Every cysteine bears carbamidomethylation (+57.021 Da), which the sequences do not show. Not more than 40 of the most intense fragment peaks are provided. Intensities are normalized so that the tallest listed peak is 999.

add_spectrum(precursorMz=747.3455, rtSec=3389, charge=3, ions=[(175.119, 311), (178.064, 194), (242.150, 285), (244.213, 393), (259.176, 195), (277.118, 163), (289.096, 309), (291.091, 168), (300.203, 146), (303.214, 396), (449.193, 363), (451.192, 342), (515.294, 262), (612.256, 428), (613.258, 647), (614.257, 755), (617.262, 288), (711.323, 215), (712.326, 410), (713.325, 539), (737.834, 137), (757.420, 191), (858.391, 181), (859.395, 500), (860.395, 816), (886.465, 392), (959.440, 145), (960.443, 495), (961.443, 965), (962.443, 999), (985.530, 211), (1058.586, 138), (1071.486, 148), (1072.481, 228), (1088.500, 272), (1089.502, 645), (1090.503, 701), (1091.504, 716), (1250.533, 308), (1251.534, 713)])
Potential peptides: {"QPFEYEM[Oxidation]ENAVELEPDKR": "90%"}
Molecular formula: C97H146N24O35S
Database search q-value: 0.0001
Explained peaks:
y2+: 303.214
y7+: 886.465
y1+: 175.119
y4+: 515.294
y8+: 985.530
y6+: 757.420

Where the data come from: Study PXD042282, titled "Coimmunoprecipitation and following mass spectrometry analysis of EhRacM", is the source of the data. Sample organism: Entamoeba histolytica HM-1:IMSS. Recorded for this sample: strain: HM-1:IMSS; material: trophozoites; genotype: empty vector (pEhEx-HA mock); treatment: DSP crosslinking; medium: BIS medium; extract: anti-HA co-immunoprecipitation eluate. Proteins were proteolysed with trypsin. The instrument used was Orbitrap Fusion Lumos.